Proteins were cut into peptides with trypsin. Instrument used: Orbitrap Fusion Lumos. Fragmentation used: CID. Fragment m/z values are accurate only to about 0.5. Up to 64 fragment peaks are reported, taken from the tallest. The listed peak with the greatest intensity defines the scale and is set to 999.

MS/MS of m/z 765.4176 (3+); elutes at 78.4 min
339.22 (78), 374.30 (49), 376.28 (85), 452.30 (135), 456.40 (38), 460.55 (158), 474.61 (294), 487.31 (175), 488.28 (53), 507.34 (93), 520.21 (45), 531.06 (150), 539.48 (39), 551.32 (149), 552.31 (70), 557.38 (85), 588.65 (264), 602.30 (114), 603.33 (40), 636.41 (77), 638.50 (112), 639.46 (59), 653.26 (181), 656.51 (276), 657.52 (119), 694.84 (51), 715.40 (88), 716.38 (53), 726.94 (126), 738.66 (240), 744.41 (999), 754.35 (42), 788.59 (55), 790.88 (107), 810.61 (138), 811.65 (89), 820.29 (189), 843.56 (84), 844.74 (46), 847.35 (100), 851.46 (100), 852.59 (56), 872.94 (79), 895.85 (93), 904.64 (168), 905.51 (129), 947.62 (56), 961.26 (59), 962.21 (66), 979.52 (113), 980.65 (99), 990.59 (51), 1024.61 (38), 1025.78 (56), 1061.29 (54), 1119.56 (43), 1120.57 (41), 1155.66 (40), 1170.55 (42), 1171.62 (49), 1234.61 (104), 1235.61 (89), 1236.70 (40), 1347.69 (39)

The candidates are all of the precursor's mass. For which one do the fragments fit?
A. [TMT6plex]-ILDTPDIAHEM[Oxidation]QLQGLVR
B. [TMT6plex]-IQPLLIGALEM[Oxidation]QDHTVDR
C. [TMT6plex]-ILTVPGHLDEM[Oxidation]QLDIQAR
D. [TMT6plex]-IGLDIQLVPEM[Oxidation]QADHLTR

C, that is, [TMT6plex]-ILTVPGHLDEM[Oxidation]QLDIQAR.

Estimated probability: 99%
Labelled peaks: 374.30 -> y3; 456.40 -> b2; 474.61 -> b7^2; 487.31 -> y4; 488.28 -> y4+i; 531.06 -> b8^2; 539.48 -> b3-H2O; 551.32 -> y9-H2O^2; 557.38 -> b3; 588.65 -> b9^2; 602.30 -> y5; 603.33 -> y5+i; 638.50 -> b4-H2O; 639.46 -> b4-H2O+i; 653.26 -> b10^2; 656.51 -> b4; 657.52 -> b4+i; 715.40 -> y6; 716.38 -> y6+i; 790.88 -> b12^2; 810.61 -> b6; 811.65 -> b6+i; 820.29 -> y14^2; 843.56 -> y7; 844.74 -> y7+i; 847.35 -> b13^2; 904.64 -> b14^2; 947.62 -> b7; 961.26 -> b15^2; 990.59 -> y8; 1119.56 -> y9; 1234.61 -> y10; 1235.61 -> y10+i; 1347.69 -> y11